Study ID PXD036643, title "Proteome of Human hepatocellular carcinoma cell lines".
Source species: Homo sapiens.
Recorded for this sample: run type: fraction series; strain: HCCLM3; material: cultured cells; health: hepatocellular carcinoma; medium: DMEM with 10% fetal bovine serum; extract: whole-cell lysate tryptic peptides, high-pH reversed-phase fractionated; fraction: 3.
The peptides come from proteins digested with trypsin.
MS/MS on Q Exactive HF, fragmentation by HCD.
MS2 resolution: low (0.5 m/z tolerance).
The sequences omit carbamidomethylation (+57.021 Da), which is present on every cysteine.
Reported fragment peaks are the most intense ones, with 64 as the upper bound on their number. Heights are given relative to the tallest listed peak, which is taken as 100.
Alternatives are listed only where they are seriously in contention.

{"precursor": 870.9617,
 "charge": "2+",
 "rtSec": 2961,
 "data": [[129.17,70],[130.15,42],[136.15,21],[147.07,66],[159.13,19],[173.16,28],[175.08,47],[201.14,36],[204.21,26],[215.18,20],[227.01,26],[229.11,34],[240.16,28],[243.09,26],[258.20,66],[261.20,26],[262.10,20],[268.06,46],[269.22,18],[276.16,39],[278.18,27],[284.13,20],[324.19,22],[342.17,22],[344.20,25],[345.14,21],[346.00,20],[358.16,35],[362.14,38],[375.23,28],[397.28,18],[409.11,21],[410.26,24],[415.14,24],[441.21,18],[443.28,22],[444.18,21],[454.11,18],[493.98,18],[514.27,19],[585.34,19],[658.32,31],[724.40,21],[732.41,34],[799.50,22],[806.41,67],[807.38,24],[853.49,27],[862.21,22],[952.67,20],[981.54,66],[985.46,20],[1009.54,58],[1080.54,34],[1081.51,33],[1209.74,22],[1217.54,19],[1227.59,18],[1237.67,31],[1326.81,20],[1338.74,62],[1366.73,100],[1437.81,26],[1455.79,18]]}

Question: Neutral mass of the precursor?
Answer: 1739.909 Da, where the mass equals 2 times (m/z − 1.00728).

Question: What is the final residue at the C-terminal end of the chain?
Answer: Lysine [K].

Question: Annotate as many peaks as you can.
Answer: [(147.07, "y1 +K"), (276.16, "y2 +E"), (375.23, "y3 +V"), (732.41, "y6 +PME"), (1227.59, "y10"), (1326.81, "y11 +V"), (1455.79, "y12 +E"), (173.16, "b2 +AT"), (415.14, "b4 +LE"), (514.27, "b5 +V"), (799.50, "b7 +ER"), (1009.54, "b9 +PL"), (1237.67, "b11 +PM"), (1366.73, "b12 +E"), (129.17, "y1-H2O"), (397.28, "b4-H2O"), (258.20, "a3"), (1437.81, "a13 or y12-H2O"), (862.21, "precursor-H2O++")]

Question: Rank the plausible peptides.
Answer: ATLEVERPLPMEVEK, 99%

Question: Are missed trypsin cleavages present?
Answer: No.

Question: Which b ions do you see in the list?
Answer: b2, b4, b5, b7, b9, b11 and b12.

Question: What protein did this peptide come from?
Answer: Hepatoma-derived growth factor (HDGF, P51858), residues 183 to 197.